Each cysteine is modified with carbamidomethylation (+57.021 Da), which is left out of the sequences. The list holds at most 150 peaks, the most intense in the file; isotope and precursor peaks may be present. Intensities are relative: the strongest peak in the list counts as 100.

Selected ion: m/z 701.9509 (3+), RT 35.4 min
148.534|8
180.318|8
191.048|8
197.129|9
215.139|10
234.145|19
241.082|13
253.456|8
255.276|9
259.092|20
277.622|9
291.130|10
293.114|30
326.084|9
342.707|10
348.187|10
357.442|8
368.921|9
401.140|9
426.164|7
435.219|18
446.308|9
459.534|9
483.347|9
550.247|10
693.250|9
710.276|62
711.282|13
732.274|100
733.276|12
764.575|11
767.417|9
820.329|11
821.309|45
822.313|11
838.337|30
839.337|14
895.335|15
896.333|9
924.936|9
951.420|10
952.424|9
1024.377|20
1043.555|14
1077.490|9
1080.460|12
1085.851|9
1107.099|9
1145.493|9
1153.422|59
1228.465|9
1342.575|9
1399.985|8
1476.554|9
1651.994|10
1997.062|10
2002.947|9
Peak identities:
234.145,y2 +SK
348.187,y3 +N
435.219,y4 +S
550.247,y5 +D
710.276,y6 +C
838.337,y7 +Q
951.420,y8 +I
1080.460,y9 +E
732.274,b6
895.335,b7 +Y
1024.377,b8 +E
1153.422,b9 +E
693.250,y6-NH3
820.329,y7-H2O
821.309,y7-NH3
293.114,b5-H2O(2+)
241.082,int. EE-H2O
259.092,int. EE
711.282,y6 iso1
733.276,b6 iso1
822.313,y7-NH3 iso1
839.337,y7 iso1
896.333,b7 iso1
952.424,y8 iso1
Candidate peptides: {"CRDNGEYEEIQCDSNSK": "high, 99%"}
Mods: only the fixed ones; Formula: C81H126N26O36S2; Mass error: +1.9 ppm; Share of listed intensity explained: 65%; Bond coverage: 10 of 16; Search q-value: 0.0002; Observed mass: 2102.831 Da; Residues the ladder does not order: C1-E6, S16-K17

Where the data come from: Proteolysis: trypsin. These spectra were measured on Q Exactive.